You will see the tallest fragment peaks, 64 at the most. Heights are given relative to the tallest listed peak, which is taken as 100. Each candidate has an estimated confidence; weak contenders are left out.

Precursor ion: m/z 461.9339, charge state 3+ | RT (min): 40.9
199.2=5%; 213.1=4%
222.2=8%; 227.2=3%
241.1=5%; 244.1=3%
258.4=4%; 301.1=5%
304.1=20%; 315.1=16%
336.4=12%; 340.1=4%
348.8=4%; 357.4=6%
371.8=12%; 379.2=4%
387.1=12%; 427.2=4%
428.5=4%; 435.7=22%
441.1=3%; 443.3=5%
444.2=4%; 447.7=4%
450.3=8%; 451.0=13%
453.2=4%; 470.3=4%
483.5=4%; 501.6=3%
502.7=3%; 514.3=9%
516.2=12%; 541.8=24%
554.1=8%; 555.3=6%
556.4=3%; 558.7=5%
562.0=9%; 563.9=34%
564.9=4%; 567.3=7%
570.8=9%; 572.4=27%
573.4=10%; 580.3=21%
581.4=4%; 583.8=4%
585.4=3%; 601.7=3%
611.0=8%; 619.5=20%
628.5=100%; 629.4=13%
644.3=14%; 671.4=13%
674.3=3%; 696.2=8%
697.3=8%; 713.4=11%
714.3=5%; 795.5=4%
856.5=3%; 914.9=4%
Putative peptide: KEVINEVEKAPK - very strong, 99%
PTMs: none; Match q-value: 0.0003; Protein: non-specific serine/threonine protein kinase (SLK, A0A8C0P9J7); Position in protein: 934-945; Organism: Canis lupus; Observed mass: 1382.780 Da
Peak assignments:
199.2=5% [?]; 213.1=4% [?]
222.2=8% [?]; 227.2=3% [?]
241.1=5% [b2-NH3]; 244.1=3% [y2]
258.4=4% [?]; 301.1=5% [?]
304.1=20% [?]; 315.1=16% [y3]
336.4=12% [y6 2+]; 340.1=4% [b3-NH3]
348.8=4% [?]; 357.4=6% [?]
371.8=12% [?]; 379.2=4% [?]
387.1=12% [?]; 427.2=4% [?]
428.5=4% [?]; 435.7=22% [?]
441.1=3% [?]; 443.3=5% [y4]
444.2=4% [?]; 447.7=4% [?]
450.3=8% [?]; 451.0=13% [?]
453.2=4% [b4-NH3]; 470.3=4% [b4]
483.5=4% [?]; 501.6=3% [?]
502.7=3% [?]; 514.3=9% [y9 2+]
516.2=12% [?]; 541.8=24% [?]
554.1=8% [?]; 555.3=6% [?]
556.4=3% [?]; 558.7=5% [?]
562.0=9% [b10-H2O 2+]; 563.9=34% [y10 2+]
564.9=4% [?]; 567.3=7% [b5-NH3]
570.8=9% [b10 2+]; 572.4=27% [y5]
573.4=10% [y5 isotope]; 580.3=21% [?]
581.4=4% [?]; 583.8=4% [?]
585.4=3% [?]; 601.7=3% [?]
611.0=8% [?]; 619.5=20% [b11 2+ or y11-H2O 2+]
628.5=100% [y11 2+]; 629.4=13% [?]
644.3=14% [?]; 671.4=13% [y6]
674.3=3% [?]; 696.2=8% [?]
697.3=8% [?]; 713.4=11% [b6]
714.3=5% [b6 isotope]; 795.5=4% [?]
856.5=3% [?]; 914.9=4% [?]

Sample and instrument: Organism(s): Canis lupus familiaris. Experimental condition: strain: MDCK; material: extracellular vesicles from conditioned medium; medium: MEM with 5% exosome-depleted FBS; extract: ultracentrifugation pellet, tryptic digest. The enzyme used for digestion was trypsin. MS/MS acquired on LTQ Orbitrap Elite. Fragment m/z values are accurate only to about 0.5.